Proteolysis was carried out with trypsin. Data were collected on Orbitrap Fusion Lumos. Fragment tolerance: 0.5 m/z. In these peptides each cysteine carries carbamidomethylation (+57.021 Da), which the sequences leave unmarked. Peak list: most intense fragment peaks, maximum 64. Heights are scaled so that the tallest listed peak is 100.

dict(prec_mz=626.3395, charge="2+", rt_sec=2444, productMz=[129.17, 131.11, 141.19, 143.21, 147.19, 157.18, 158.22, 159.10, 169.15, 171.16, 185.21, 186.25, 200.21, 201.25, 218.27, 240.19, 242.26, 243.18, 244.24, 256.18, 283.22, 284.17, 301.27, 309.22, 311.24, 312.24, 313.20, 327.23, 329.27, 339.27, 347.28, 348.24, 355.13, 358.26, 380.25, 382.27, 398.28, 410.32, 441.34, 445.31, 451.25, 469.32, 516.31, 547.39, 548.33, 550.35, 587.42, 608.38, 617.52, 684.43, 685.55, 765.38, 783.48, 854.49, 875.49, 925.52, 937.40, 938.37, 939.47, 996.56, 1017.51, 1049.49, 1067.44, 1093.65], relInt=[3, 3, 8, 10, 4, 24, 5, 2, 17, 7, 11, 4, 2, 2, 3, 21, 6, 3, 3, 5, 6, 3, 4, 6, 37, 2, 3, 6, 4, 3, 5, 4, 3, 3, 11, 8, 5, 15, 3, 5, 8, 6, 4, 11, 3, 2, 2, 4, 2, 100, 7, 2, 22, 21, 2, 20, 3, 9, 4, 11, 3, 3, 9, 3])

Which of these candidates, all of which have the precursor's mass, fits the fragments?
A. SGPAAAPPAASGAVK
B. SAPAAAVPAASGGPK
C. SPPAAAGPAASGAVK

Candidate B, SAPAAAVPAASGGPK.

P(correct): 0.99
Fragment matches: y1-H2O (129.17), a2 (131.11), b2-H2O (141.19), y1 (147.19), b2 (159.10), b3 (256.18), y3-H2O (283.22), y3 (301.27), b4-H2O (309.22), b4 (327.23), y4 (358.26), b5-H2O (380.25), b5 (398.28), a6 (441.34), y5 (445.31), b6-H2O (451.25), b6 (469.32), y6 (516.31), y13(2+) (547.39), b7-H2O (550.35), y7 (587.42), y8 (684.43), y8 M+1 (685.55), y9-H2O (765.38), y9 (783.48), y10 (854.49), y11 (925.52), y12 (996.56), y13 (1093.65)